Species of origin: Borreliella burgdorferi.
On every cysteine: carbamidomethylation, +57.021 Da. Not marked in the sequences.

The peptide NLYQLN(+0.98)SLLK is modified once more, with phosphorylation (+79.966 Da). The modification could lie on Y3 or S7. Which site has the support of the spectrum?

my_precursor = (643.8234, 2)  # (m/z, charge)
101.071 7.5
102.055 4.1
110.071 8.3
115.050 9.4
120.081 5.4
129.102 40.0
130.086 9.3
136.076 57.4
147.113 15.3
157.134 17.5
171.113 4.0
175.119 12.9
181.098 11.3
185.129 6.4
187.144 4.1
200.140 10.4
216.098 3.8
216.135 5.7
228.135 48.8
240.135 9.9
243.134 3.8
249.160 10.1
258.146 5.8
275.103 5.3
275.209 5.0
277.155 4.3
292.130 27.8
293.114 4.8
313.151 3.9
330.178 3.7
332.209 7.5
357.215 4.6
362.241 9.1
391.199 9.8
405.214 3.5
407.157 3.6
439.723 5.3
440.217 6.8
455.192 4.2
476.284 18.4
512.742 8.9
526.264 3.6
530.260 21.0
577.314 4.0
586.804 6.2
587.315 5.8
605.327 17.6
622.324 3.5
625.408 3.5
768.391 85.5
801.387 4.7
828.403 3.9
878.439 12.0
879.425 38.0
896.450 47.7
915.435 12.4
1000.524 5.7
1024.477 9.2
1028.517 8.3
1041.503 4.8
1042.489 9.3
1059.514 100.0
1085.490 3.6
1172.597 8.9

Placement on S7 fits b(3) at 391.199, y(6) at 768.391 and y(7) at 896.450; placement on Y3 does not. The site is S7, and the peptide is written NLYQLN(+0.98)S(+79.97)LLK.

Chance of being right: 0.99
Assigned peaks: 147.113 = y(1) | 768.391 = y(6) | 896.450 = y(7) | 1059.514 = y(8) | 530.260 = y(8)++ | 1172.597 = y(9) | 586.804 = y(9)++ | 228.135 = b(2) | 391.199 = b(3) | 129.102 = y(1)-H2O | 130.086 = y(1)-NH3 | 878.439 = y(7)-H2O | 879.425 = y(7)-NH3 | 439.723 = y(7)-H2O++ | 440.217 = y(7)-NH3++ | 1041.503 = y(8)-H2O | 1042.489 = y(8)-NH3 | 200.140 = a(2) | 249.160 = internal LY-CO | 277.155 = internal LY | 292.130 = internal YQ | 405.214 = internal LYQ | 101.071 = imm(Q) | 136.076 = imm(Y) | 587.315 = y(9)++ iso1